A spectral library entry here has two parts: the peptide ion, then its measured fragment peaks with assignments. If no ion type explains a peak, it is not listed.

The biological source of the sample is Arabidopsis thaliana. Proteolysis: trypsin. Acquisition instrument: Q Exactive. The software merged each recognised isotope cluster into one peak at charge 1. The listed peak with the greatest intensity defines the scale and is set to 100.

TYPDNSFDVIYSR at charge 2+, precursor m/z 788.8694
1312.616 / 100 <y11>
1100.534 / 39 <y9>
237.122 / 37 <a2>
899.463 / 21 <y7>
637.362 / 19 <y5>
1215.557 / 18 <y10>
986.489 / 18 <y8>
752.388 / 8 <y6>
425.213 / 4 <y3>
648.297 / 4 <y11-NH3++>
327.129 / 3 <internal PDN>
265.117 / 3 <b2>
213.086 / 3 <internal PD>
Estimated confidence: confident, 99%

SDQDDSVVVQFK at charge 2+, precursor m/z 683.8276
1036.524 / 100 <y9>
521.304 / 94 <y4>
620.372 / 90 <y5>
294.179 / 89 <y2>
405.209 / 75 <y3-NH3>
806.471 / 43 <y7>
719.439 / 39 <y6>
573.789 / 38 <y10-H2O++>
921.495 / 30 <y8>
175.070 / 27 <a2>
203.065 / 26 <b2>
120.080 / 25 <immonium F>
129.101 / 23 <y1-H2O>
Estimated confidence: confident, 99%

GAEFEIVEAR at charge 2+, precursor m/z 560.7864
863.454 / 100 <y7>
587.346 / 64 <y5>
716.386 / 63 <y6>
474.263 / 41 <y4>
258.106 / 18 <b3>
375.195 / 18 <y3>
246.154 / 17 <y2>
120.080 / 17 <immonium F>
129.065 / 13 <b2>
698.374 / 12 <y6-H2O>
249.121 / 10 <internal EF-CO>
277.115 / 10 <internal EF>
175.118 / 6 <y1>
992.496 / 5 <y8>
974.481 / 3 <y8-H2O>
Estimated confidence: confident, 99%